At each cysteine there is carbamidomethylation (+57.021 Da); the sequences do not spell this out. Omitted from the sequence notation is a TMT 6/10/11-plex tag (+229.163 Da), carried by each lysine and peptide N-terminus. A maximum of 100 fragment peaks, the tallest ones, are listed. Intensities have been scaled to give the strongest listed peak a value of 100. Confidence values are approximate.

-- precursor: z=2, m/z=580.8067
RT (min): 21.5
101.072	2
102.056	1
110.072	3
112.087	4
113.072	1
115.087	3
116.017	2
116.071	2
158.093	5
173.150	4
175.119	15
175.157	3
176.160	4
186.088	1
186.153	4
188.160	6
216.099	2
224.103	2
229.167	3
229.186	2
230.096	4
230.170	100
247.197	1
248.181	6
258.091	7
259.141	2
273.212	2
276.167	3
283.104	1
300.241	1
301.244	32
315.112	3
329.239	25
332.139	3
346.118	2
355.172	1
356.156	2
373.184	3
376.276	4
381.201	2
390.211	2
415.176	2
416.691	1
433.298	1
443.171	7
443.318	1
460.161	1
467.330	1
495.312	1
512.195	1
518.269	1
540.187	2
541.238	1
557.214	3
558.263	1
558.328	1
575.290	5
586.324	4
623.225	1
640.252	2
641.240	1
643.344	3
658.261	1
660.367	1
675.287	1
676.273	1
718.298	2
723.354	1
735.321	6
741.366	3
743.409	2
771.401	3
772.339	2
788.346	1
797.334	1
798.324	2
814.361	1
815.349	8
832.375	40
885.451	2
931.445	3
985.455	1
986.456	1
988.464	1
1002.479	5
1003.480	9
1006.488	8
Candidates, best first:
* VPCGQNTR - 99%
Formula: C44[13C]4H82N15[15N]O15S
Precursor error: +1.5 ppm
Share of listed intensity explained: 68%
Bonds covered: 7 of 7
Precursor neutral mass: 1159.599 Da
Annotated peaks:
230.170  cleaved tag
832.375  y7+
301.244  a1+
329.239  b1+
175.119  y1+
815.349  y7-NH3+
443.171  internal-PCGQ
735.321  y6+
575.290  y5+
158.093  y1-NH3+
586.324  b3+
112.087  imm. R-NH3
557.214  internal-PCGQN
315.112  internal-PCG
373.184  y3-NH3+
643.344  b4+
276.167  y2+
771.401  b5+
743.409  a5+
101.072  imm. Q
390.211  y3+
259.141  y2-NH3+
346.118  internal-CGQ
885.451  b6+
718.298  y6-NH3+
558.328  a3+
814.361  y7-H2O+
658.261  internal-PCGQNT
416.691  y7++
460.161  internal-CGQN
518.269  y4+
558.263  y5-NH3+

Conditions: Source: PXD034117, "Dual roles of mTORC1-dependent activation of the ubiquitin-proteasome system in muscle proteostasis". The biological material was derived from Mus musculus. Sample conditions: material: skeletal muscle. Proteins were cut into peptides with trypsin. Recorded on Q Exactive HF.